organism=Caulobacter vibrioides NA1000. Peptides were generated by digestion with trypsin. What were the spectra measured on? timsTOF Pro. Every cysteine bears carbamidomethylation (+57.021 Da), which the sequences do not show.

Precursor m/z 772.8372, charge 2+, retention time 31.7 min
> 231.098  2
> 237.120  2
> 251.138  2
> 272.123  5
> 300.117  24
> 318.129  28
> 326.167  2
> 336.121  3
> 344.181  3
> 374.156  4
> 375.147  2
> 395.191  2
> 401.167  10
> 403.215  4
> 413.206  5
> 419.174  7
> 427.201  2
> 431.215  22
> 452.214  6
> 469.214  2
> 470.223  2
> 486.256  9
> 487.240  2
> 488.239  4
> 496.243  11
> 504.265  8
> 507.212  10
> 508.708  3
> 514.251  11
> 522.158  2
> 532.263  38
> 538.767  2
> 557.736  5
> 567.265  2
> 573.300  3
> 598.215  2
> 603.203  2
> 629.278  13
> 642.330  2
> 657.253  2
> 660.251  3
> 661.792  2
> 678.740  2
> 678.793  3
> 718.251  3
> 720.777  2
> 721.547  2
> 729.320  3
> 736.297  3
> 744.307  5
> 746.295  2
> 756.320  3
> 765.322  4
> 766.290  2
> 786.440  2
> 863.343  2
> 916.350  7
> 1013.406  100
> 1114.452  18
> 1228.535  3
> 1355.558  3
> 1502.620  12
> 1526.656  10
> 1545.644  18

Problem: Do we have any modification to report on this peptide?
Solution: None.

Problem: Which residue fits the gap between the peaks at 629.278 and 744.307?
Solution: Gap of 115.029 observed, consistent with residue mass 115.027 for aspartate (D).

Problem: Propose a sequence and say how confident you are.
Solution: {"STELTPGDDYGMMK": "99%"}

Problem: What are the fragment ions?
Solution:
231.098  int. TE
300.117  b_3-H2O+
318.129  b_3+
336.121  int. DYG
344.181  int. TEL
413.206  b_4-H2O+
431.215  b_4+
504.265  a_5+
507.212  y_9++
514.251  b_5-H2O+
532.263  b_5+
557.736  y_10++
629.278  y_5+
678.793  y_12++
729.320  y_13++
744.307  y_6+
916.350  y_8+
1013.406  y_9+
1114.452  y_10+

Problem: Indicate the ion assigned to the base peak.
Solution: The signal at m/z 1013.406 corresponds to y_9+, namely the last 9 residues (PGDDYGMMK), charge 1+.